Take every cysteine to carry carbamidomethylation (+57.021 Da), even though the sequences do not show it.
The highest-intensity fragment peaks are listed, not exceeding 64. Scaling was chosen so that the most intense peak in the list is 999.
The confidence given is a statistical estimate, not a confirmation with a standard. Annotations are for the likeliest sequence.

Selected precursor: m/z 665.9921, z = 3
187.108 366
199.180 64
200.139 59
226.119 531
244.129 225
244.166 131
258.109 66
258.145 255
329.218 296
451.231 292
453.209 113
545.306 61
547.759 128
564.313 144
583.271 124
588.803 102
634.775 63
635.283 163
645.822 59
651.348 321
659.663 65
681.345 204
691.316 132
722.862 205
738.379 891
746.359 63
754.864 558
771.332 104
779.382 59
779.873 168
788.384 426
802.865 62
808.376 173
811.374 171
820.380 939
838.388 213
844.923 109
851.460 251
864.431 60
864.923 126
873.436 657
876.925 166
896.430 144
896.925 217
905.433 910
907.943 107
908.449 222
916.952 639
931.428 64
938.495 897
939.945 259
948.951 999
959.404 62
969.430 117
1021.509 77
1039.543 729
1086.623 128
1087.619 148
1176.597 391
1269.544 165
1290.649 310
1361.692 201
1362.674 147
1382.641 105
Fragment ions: {"b2": 187.11, "y3^2": 226.12, "b3": 244.13, "internal-SGL": 258.15, "y3": 451.23, "y4": 564.31, "y10^2": 588.80, "b6": 635.28, "y11^2": 645.82, "y5": 651.35, "y12^2": 681.35, "y13-64^2": 722.86, "y6": 738.38, "y13^2": 754.86, "y14-18^2": 811.37, "b16-17^2": 838.39, "y15-64^2": 844.92, "y7": 851.46, "y16-64^2": 873.44, "y15^2": 876.93, "y16-18^2": 896.43, "y16-17^2": 896.93, "y16^2": 905.43, "y17-64^2": 916.95, "y8": 938.50, "y17-18^2": 939.95, "y17^2": 948.95, "y9": 1039.54, "y10": 1176.60, "y11": 1290.65, "y12": 1361.69}
First choice: VSGLMM[Oxidation]ANHTSISSLFER, 95%
Chemical formula: C84H138N24O28S2 | Share of listed intensity explained: 71% | Bond coverage: 14 of 17 | Protein: Tubulin gamma-1 chain (TUBG1, P23258) | Order not shown by the fragments: L4-M5, F16-R18

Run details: The sample was taken from Homo sapiens. Sample details: run type: fraction series; material: cell lysate tryptic digest; method: 2D SCX-RP UHPLC-MS/MS, short gradients; fraction: SCX 100 mM salt step. Digestion: trypsin. The method of fragmentation was HCD.